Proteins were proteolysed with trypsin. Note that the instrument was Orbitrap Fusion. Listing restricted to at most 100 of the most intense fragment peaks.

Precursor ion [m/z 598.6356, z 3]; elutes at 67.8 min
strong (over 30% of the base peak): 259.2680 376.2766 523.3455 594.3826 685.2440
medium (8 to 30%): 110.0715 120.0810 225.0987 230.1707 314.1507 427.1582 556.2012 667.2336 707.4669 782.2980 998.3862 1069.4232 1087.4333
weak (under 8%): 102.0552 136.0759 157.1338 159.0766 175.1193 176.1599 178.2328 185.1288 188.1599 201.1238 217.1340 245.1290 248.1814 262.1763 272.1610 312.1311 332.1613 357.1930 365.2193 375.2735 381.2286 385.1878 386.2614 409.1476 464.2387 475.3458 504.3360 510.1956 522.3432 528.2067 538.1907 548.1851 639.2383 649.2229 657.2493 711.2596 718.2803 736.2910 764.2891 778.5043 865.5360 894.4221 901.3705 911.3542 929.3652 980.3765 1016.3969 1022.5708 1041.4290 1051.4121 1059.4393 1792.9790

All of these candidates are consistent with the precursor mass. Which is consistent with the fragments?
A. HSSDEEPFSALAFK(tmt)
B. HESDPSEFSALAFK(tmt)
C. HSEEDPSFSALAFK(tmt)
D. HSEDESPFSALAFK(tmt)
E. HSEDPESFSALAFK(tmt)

HSSDEEPFSALAFK(tmt), option A. Per candidate, the matched b and y ions number 16 for A, 11 for B, 12 for C, 13 for D and 12 for E.

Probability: 99%
Annotation: imm(E) (102.0552), imm(H) (110.0715), imm(F) (120.0810), int(AL-CO) (157.1338), int(SA) (159.0766), int(AL) (185.1288), int(PF-CO) (217.1340), b2 (225.0987), whole tag (230.1707), int(PF) (245.1290), y2++ (262.1763), int(SAL) (272.1610), b3 (312.1311), int(PFS-H2O) (314.1507), int(PFS) (332.1613), y1 (376.2766), b4-H2O (409.1476), b4 (427.1582), y2 (523.3455), a5 (528.2067), b5-H2O (538.1907), b5 (556.2012), y3 (594.3826), a6 (657.2493), b6-H2O (667.2336), b6 (685.2440), y4 (707.4669), b7-H2O (764.2891), y5 (778.5043), b7 (782.2980), y6 (865.5360), a8 (901.3705), b8-H2O (911.3542), b8 (929.3652), b9-H2O (998.3862), b9 (1016.3969), a10 (1059.4393), b10-H2O (1069.4232), b10 (1087.4333)